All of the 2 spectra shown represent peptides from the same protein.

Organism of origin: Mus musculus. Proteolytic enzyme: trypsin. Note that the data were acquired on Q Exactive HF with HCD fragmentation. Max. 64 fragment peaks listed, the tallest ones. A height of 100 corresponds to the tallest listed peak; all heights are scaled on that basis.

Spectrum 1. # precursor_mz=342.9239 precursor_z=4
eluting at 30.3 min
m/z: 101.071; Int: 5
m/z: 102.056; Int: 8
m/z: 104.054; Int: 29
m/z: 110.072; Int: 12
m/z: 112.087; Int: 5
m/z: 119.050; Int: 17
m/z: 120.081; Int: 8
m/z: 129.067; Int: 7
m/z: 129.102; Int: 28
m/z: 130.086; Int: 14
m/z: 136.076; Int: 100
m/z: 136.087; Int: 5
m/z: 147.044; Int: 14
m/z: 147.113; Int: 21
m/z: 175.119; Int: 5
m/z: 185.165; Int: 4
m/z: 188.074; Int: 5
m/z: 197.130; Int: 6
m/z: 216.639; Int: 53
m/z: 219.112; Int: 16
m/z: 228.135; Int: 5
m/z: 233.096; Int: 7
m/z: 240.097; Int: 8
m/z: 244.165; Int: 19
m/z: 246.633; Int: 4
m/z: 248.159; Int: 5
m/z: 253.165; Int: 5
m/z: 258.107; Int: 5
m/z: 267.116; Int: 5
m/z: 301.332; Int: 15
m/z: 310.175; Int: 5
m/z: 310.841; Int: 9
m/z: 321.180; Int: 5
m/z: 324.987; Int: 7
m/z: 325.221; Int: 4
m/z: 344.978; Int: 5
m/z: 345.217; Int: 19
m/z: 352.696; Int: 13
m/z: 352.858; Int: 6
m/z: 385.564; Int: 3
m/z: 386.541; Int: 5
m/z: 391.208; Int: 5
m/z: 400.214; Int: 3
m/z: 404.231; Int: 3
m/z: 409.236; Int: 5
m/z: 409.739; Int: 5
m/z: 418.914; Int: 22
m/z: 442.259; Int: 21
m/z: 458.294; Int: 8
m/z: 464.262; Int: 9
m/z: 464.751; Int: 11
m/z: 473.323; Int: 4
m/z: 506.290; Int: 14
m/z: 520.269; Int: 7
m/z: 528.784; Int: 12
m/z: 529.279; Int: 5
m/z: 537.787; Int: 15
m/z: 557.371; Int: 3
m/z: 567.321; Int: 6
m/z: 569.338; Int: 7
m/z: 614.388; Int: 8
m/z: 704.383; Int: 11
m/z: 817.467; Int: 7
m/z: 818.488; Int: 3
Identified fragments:
y1: 147.113
y2: 248.159
y4: 567.321
y5: 704.383
y5²⁺: 352.696
y6: 817.467
y6²⁺: 409.236
y8²⁺: 537.787
y1-H2O: 129.102
y1-NH3: 130.086
y7-H2O²⁺: 464.262
y7-NH3²⁺: 464.751
y8-H2O²⁺: 528.784
y8-NH3²⁺: 529.279
a2: 267.116
immonium Q: 101.071
immonium E: 102.056
immonium M: 104.054
immonium H: 110.072
immonium R-NH3: 112.087
immonium Y: 136.076
y6²⁺ M+1: 409.739
Likeliest peptide: YMEQLHRYTK (very high)

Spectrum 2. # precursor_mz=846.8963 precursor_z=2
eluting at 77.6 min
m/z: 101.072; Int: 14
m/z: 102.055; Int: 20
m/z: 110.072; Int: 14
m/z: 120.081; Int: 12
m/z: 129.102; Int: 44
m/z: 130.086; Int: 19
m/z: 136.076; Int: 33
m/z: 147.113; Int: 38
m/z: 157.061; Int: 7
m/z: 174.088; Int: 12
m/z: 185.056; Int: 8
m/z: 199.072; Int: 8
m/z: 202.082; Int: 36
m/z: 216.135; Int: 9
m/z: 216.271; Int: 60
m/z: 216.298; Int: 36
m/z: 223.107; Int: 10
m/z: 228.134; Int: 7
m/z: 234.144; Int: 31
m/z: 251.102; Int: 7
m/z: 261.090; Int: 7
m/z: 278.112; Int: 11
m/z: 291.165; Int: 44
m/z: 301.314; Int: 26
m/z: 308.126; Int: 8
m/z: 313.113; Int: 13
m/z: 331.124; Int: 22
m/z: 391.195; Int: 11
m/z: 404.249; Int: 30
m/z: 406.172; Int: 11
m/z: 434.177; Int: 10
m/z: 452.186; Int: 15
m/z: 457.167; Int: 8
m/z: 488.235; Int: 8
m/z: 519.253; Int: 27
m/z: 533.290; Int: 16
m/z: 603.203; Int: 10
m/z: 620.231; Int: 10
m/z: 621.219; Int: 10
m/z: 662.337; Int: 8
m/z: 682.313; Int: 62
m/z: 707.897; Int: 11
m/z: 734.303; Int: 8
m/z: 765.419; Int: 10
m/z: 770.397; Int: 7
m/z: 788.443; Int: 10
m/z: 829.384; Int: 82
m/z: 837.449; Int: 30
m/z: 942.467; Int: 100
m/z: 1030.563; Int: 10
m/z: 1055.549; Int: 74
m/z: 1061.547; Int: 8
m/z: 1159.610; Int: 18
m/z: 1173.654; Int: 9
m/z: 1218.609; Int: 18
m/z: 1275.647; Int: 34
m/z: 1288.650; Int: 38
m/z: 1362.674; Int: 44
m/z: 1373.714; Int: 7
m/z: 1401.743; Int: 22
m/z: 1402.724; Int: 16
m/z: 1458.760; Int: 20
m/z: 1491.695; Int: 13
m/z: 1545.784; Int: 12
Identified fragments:
y3: 391.195
y4: 519.253
y5: 682.313
y6: 829.384
y7: 942.467
y8: 1055.549
y9: 1218.609
y10: 1275.647
y11: 1362.674
y12: 1491.695
b2: 202.082
b3: 331.124
b2-NH3: 185.056
b3-H2O: 313.113
b5-H2O: 457.167
b6-H2O: 620.231
b6-NH3: 621.219
b7-NH3: 734.303
a2: 174.088
int(SGY): 308.126
immonium Q: 101.072
immonium E: 102.055
immonium F: 120.081
immonium Y: 136.076
Likeliest peptide: NSESGYILFYQSRE (very high)
Probable co-eluting peptide: YNQILRIEEELGSK, charge 2, m/z 846.45; its peaks: y1 147.113, y2 234.144, b2 278.112, y3 291.165, y4 404.249, b3 406.172, y5 533.290, y6 662.337, b6 788.443, b8 1030.563, b9 1159.610, b10 1288.650, b11 1401.743, b12 1458.760, b13 1545.784

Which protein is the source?
Ubiquitin carboxyl-terminal hydrolase 46 (Usp46, P62069).

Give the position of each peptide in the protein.
YMEQLHRYTK (260-269), NSESGYILFYQSRE (353-366).

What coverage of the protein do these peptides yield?
Covered residues: 24/366 (7%).